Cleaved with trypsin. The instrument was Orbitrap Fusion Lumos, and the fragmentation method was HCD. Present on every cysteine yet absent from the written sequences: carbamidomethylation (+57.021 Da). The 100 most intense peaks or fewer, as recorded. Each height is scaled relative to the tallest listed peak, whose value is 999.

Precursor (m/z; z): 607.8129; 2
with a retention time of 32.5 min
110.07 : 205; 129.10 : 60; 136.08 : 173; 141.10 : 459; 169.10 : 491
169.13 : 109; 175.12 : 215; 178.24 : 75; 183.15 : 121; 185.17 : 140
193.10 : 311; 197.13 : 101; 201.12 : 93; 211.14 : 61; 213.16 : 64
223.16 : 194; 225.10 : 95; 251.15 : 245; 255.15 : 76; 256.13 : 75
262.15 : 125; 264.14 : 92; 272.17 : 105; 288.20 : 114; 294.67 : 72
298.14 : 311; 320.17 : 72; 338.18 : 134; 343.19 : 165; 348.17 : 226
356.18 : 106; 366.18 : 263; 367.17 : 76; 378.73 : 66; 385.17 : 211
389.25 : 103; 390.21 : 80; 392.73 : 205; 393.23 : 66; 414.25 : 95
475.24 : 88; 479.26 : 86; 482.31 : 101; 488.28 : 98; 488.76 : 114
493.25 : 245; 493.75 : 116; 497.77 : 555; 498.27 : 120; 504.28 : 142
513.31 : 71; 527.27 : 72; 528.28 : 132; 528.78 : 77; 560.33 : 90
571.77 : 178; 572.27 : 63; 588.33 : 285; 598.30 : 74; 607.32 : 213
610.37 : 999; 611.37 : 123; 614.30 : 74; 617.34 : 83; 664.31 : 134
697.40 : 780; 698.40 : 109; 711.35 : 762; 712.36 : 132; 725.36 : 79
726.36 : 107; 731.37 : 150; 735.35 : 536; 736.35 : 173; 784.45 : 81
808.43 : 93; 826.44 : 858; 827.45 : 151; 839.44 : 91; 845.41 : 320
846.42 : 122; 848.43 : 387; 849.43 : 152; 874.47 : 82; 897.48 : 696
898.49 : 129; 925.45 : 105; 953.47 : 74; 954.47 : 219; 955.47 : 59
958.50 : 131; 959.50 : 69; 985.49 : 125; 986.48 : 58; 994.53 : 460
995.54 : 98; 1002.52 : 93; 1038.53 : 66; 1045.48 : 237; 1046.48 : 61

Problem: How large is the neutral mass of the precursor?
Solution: 1213.611 Da [(m/z − 1.00728) × 2].

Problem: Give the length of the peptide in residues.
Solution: 12 residues in total.

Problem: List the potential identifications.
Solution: GYPAESPVAAPR
Probability correct: 99%

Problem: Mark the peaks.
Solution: [(136.08, "Y immonium"), (175.12, "y(1)"), (193.10, "a(2)"), (255.15, "y(2)-NH3"), (272.17, "y(2)"), (298.14, "int. PAE"), (385.17, "int. PAES"), (414.25, "y(4)"), (488.76, "y(10)-H2O++"), (497.77, "y(10)++"), (498.27, "y(10)++ iso1"), (513.31, "y(5)"), (610.37, "y(6)"), (611.37, "y(6) iso1"), (697.40, "y(7)"), (698.40, "y(7) iso1"), (808.43, "y(8)-H2O"), (826.44, "y(8)"), (827.45, "y(8) iso1"), (897.48, "y(9)"), (898.49, "y(9) iso1"), (925.45, "b(10)-H2O"), (994.53, "y(10)"), (995.54, "y(10) iso1")]

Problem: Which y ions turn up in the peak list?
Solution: y1, y2, y4, y5, y6, y7, y8, y9 and y10.

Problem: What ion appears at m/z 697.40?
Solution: Peak m/z 697.40 -> y(7): the last 7 residues (SPVAAPR), charge 1+.

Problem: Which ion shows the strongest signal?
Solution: What appears at m/z 610.37 is y(6), namely the last 6 residues (PVAAPR), charge 1+.